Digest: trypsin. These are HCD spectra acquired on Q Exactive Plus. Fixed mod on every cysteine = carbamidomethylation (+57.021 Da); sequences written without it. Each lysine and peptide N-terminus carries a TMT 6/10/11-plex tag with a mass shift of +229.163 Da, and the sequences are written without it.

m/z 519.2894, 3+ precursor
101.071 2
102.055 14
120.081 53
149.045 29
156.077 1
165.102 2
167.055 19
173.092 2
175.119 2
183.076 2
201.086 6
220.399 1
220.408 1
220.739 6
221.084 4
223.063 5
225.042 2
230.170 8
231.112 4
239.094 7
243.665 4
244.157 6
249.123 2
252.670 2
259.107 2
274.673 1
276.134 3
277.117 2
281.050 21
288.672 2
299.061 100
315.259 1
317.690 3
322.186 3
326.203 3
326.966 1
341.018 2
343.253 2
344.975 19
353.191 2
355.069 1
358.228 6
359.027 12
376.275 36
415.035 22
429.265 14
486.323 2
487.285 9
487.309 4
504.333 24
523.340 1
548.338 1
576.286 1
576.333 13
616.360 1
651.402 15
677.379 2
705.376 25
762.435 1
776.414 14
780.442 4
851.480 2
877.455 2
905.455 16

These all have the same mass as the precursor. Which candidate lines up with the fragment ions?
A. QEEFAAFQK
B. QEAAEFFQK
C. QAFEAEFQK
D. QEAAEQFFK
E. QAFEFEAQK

Choice C (QAFEAEFQK). b and y ions matched: 7 for A, 7 for B, 13 for C, 3 for D and 8 for E.

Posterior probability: 99%
Annotated peaks:
376.275 y1 +K
504.333 y2 +Q
252.670 y2++
651.402 y3 +F
326.203 y3++
780.442 y4 +E
851.480 y5 +A
358.228 b1 +Q
429.265 b2 +A
576.333 b3 +F
705.376 b4 +E
776.414 b5 +A
905.455 b6 +E
486.323 y2-H2O
487.309 y2-NH3
244.157 y2-NH3++
317.690 y3-NH3++
762.435 y4-H2O
548.338 a3
677.379 a4
877.455 a6
173.092 internal EA-CO
183.076 internal EA-H2O
201.086 internal EA
249.123 internal FE-CO
259.107 internal FE-H2O
276.134 internal FQ
277.117 internal FE
101.071 immonium Q
102.055 immonium E
120.081 immonium F
230.170 intact tag